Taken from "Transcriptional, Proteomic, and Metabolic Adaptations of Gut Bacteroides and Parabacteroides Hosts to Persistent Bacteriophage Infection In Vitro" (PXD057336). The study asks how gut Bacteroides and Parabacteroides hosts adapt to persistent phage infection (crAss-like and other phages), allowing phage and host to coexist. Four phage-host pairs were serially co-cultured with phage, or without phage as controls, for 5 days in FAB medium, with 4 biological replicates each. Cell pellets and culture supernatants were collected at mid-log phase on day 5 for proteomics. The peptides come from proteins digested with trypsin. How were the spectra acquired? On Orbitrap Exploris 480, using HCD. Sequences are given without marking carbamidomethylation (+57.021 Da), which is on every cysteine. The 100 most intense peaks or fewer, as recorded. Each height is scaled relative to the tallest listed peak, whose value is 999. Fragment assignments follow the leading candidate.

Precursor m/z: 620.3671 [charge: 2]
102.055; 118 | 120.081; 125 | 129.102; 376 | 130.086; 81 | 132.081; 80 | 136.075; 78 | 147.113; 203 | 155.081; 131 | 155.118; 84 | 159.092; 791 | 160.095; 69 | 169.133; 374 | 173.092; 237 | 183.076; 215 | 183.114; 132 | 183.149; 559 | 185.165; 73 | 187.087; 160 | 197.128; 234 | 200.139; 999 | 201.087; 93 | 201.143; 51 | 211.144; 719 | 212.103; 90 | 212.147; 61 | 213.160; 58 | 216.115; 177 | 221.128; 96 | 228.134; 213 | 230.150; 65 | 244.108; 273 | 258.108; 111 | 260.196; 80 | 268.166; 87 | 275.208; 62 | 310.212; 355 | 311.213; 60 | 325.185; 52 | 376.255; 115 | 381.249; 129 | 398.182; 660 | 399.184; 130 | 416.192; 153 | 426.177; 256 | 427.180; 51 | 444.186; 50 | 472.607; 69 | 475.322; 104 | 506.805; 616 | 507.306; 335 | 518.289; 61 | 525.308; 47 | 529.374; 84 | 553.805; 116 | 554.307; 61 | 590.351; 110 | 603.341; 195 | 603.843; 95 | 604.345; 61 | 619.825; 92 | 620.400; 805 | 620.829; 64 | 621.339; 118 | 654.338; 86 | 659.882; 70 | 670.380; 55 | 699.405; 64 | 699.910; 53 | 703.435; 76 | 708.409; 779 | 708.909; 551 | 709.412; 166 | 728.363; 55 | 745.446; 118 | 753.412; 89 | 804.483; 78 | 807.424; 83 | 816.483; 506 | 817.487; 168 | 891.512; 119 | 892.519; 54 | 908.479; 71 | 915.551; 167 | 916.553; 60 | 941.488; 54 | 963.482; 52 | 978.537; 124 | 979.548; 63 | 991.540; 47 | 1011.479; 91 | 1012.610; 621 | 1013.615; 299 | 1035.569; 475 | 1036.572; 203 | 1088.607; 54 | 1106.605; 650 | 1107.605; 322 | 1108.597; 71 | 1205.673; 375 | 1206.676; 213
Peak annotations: 147.113: y1 +K; 260.196: y2 +L; 529.374: y5 +GIV; 745.446: y7 +TD; 816.483: y8 +A; 915.551: y9 +V; 1012.610: y10 +P; 506.805: y10++; 228.134: b2 +NL; 325.185: b3 +P; 129.102: y1-H2O; 130.086: y1-NH3; 200.139: a2; 268.166: internal PVA; 310.212: internal LPV; 381.249: internal LPVA; 201.143: a2 isotope; 311.213: internal LPV isotope; 507.306: y10++ isotope; 817.487: y8 isotope; 916.553: y9 isotope; 1013.615: y10 isotope
What it could be:
1. NLPVATDGIVLK [99%]
Modified residues: none; Calculated mass: 1238.7234 Da; Matched intensity: 29%; Observed mass: 1238.720 Da